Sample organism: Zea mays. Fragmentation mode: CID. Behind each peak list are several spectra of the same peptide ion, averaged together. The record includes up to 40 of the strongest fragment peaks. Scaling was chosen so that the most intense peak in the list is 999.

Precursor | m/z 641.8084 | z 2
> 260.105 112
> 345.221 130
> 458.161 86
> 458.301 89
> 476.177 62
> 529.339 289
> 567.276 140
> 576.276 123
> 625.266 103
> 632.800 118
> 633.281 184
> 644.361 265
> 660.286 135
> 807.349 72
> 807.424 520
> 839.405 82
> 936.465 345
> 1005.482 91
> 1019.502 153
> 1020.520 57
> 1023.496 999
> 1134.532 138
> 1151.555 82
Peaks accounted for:
1023.496 y9
807.424 y7
936.465 y8
529.339 y5
644.361 y6
633.281 precursor-17^2
567.276 y10-18^2
1134.532 y10-17
345.221 y3
576.276 y10^2
632.800 precursor-18^2
260.105 b2
1005.482 y9-18
458.301 y4
458.161 b4-18
1151.555 y10
476.177 b4
Peptide call: MQSEYDALVAR [near certain, 99%]
Chemical formula: C54H87N15O19S; Theoretical neutral mass: 1281.6023 Da; Stretches of unproven order: V9-R11